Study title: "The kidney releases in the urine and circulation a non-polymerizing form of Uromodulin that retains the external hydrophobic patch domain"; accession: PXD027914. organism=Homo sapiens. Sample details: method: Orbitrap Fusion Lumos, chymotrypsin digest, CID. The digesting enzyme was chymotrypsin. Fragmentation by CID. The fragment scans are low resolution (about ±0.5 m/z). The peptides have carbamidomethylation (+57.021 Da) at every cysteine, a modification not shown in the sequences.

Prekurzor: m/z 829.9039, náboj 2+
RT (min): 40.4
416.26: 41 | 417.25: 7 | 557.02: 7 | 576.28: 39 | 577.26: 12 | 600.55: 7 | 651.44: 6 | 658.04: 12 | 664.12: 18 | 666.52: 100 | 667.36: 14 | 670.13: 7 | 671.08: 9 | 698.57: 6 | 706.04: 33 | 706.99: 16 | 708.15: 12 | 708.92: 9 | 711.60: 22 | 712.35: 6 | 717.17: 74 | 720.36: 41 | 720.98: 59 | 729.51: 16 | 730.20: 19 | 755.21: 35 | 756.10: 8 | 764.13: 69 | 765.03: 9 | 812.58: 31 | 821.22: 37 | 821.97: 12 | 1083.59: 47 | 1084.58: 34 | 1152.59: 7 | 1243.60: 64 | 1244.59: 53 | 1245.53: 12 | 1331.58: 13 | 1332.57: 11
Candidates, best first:
1) ILTPENRCVCPVSN [0.99]
Modifications: only the fixed ones; Chemical formula: C68H115N21O23S2; Calculated monoisotopic mass: 1657.7916 Da; Explained intensity: 64%; Bonds covered: 7 of 13; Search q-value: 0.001; Taxon: Homo sapiens; Specificity: one end was not made by the enzyme
Labelled peaks: y11++ = 666.52, y12++ = 717.17, b13++ = 764.13, b10 = 1243.60, b10 isotope = 1244.59, b9 = 1083.59, b12++ = 720.36, y4 = 416.26, y5 = 576.28, prec-H2O++ = 821.22, b9 isotope = 1084.58, y11 = 1331.58, y5 isotope = 577.26, y11 isotope = 1332.57, b11++ = 671.08, y4 isotope = 417.25, b6-NH3 = 651.44